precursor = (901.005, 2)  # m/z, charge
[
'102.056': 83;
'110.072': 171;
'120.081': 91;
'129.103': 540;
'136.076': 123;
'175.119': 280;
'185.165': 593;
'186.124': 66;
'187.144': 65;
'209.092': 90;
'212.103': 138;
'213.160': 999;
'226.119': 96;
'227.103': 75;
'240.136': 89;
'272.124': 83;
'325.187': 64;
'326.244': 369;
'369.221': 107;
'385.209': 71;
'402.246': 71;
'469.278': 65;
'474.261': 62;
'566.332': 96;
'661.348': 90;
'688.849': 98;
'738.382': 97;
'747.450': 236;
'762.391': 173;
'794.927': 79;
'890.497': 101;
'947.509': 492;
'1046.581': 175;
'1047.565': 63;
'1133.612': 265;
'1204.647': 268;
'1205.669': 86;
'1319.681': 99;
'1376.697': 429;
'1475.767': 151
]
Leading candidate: LVLVGDASVGKTC(cam)VVQR [99%]
Modifications: carbamidomethylation on C13; Calculated monoisotopic mass: 1799.9928 Da; Matched intensity: 69%; Protein's organism: Homo sapiens; Neutral mass: 1799.995 Da; Residues whose order the peaks leave open: L1-V2, C13-V14, V15-Q16
Annotation: y1 (175.119) | a2 (185.165) | internal-GK (186.124) | b2 (213.160) | internal-VGD (272.124) | b3 (326.244) | internal-LVGD (385.209) | y3 (402.246) | y8²⁺ (474.261) | y5 (661.348) | y13²⁺ (688.849) | y14²⁺ (738.382) | y6 (762.391) | y15²⁺ (794.927) | y7 (890.497) | y8 (947.509) | y9 (1046.581) | y10 (1133.612) | y11 (1204.647) | y12 (1319.681) | y13 (1376.697) | y14 (1475.767)

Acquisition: Organism: Homo sapiens. Conditions of this sample: material: peripheral blood mononuclear cells; treatment: untreated control; extract: cytoplasmic proteins; method: LC-MS/MS, Q Exactive. Enzyme used for proteolysis: trypsin. The experiment used HCD for fragmentation.